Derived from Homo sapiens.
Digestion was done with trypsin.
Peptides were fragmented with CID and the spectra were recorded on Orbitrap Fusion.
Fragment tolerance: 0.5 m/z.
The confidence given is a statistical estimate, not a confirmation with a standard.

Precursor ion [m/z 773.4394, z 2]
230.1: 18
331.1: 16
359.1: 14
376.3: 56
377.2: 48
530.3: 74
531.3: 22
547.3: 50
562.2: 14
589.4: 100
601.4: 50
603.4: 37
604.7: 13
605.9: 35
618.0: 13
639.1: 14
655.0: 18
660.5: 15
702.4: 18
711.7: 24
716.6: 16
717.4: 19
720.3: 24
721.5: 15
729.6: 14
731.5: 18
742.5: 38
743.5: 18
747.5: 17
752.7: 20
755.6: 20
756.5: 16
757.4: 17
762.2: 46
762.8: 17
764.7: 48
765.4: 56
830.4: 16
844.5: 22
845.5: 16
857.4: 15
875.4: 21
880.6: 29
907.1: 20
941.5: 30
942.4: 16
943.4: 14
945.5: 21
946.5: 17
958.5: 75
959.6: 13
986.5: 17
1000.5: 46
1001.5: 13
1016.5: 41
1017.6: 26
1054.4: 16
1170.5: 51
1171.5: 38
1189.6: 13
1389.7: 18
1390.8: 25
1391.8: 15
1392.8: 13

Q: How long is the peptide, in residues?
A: Its length is 10 residues.

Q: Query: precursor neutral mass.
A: Applying (m/z − 1.00728) × 2 yields 1544.864 Da.

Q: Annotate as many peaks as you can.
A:
- 376.3: y1 +K[+229.1629]
- 530.3: y3 +PG
- 601.4: y4 +A
- 844.5: y6 +NE
- 359.1: b1 +[+229.1629]-E
- 603.4: b3 +ML
- 702.4: b4 +V
- 945.5: b6 +NE
- 1016.5: b7 +A
- 1170.5: b9 +PG
- 331.1: a1
- 764.7: p-18^2
- 765.4: p-17^2
- 531.3: y3 iso1
- 1017.6: b7 iso1
- 1171.5: b9 iso1

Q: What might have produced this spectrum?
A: [+229.1629]-EMLVNEAPGK[+229.1629], high, 99%

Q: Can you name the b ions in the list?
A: b1, b3, b4, b6, b7 and b9.

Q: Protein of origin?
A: Disks large homolog 5 (DLG5, Q8TDM6), residues 1754 to 1763.